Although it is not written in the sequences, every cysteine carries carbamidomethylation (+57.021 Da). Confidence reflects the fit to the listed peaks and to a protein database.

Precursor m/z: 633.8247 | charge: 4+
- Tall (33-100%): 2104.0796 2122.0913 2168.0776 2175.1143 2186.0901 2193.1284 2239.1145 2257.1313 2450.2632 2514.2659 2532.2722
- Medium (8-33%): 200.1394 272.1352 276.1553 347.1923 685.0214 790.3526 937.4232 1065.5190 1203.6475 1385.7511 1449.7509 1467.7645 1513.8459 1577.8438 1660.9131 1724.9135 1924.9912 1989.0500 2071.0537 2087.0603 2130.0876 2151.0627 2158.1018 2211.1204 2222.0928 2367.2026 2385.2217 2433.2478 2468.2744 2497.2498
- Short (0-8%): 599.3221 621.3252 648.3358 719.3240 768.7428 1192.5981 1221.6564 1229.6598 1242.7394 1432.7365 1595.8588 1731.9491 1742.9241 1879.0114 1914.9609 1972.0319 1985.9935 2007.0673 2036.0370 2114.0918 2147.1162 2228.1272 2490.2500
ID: RDRRIYANM(+15.99)FKKFAEQDAKE (99%)
Elemental formula: C110H174N34O33S
Monoisotopic mass: 2531.2703 Da
Error: -0.2 ppm
Share of listed intensity explained: 52%
Backbone bonds with an ion: 11 of 19
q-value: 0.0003
From protein: Peptidyl-prolyl cis-trans isomerase FKBP5 (FKBP5, Q13451)
Taxon: Homo sapiens
Observed mass: 2531.270 Da
Order not shown by the fragments: R1-D2, R3-M9, F10-K11
Annotated peaks:
- 276.1553: y2
- 347.1923: y3
- 719.3240: y6
- 790.3526: y7
- 937.4232: y8
- 1065.5190: y9
- 272.1352: b2
- 1192.5981: b9
- 1467.7645: b11
- 1595.8588: b12
- 1742.9241: b13
- 648.3358: b15(3+)
- 2071.0537: b16
- 2186.0901: b17
- 2257.1313: b18
- 2385.2217: b19
- 1449.7509: b11-H2O
- 1577.8438: b12-H2O
- 1724.9135: b13-H2O
- 1879.0114: b15-CH4SO
- 1924.9912: b15-H2O
- 2007.0673: b16-CH4SO
- 2122.0913: b17-CH4SO
- 2168.0776: b17-H2O
- 2193.1284: b18-CH4SO
- 2239.1145: b18-H2O
- 2367.2026: b19-H2O
- 2158.1018: a17
- 2532.2722: prec

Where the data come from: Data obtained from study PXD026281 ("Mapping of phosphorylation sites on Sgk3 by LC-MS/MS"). The sample under study is from Homo sapiens. Sample conditions: strain: HEK 293T cells (expression host); material: purified recombinant Sgk3 protein; extract: GluC digest. Cleavage enzyme: Glu-C. The instrument in this experiment was Q Exactive. Fragment m/z values are singly charged equivalents where a charge could be assigned, and as recorded otherwise.